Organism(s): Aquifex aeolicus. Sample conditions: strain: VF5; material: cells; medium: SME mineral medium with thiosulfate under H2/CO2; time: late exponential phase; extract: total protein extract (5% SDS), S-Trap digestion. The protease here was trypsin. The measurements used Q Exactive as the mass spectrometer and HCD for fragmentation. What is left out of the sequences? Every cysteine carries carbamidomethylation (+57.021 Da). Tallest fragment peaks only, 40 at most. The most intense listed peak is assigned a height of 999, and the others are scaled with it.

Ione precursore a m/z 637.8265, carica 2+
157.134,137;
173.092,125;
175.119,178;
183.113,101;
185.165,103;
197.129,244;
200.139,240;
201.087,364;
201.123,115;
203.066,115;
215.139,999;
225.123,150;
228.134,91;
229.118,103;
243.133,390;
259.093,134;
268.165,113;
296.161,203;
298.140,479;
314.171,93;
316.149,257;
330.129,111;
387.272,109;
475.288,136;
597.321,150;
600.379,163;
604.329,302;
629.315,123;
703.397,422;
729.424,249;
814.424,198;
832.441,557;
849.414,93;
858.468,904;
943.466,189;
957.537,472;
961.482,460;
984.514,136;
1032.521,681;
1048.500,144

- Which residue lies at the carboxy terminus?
  Lysine, symbol K.

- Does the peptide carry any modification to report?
  The answer is no.

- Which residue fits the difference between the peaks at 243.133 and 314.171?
  Difference 71.038, in line with alanine (A) (residue mass 71.037).

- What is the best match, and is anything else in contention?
  ELAEEVENTIK, firm

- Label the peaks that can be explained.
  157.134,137 unassigned;
173.092,125 AE-28 internal;
175.119,178 unassigned;
183.113,101 unassigned;
185.165,103 unassigned;
197.129,244 unassigned;
200.139,240 unassigned;
201.087,364 AE internal;
201.123,115 EV-28 internal;
203.066,115 unassigned;
215.139,999 a2;
225.123,150 b2-18;
228.134,91 unassigned;
229.118,103 EV internal;
243.133,390 b2;
259.093,134 EE internal;
268.165,113 unassigned;
296.161,203 b3-18;
298.140,479 unassigned;
314.171,93 b3;
316.149,257 unassigned;
330.129,111 AEE internal;
387.272,109 unassigned;
475.288,136 y4;
597.321,150 unassigned;
600.379,163 unassigned;
604.329,302 y5;
629.315,123 p-17^2+;
703.397,422 y6;
729.424,249 unassigned;
814.424,198 y7-18;
832.441,557 y7;
849.414,93 unassigned;
858.468,904 unassigned;
943.466,189 y8-18;
957.537,472 unassigned;
961.482,460 y8;
984.514,136 unassigned;
1032.521,681 y9;
1048.500,144 unassigned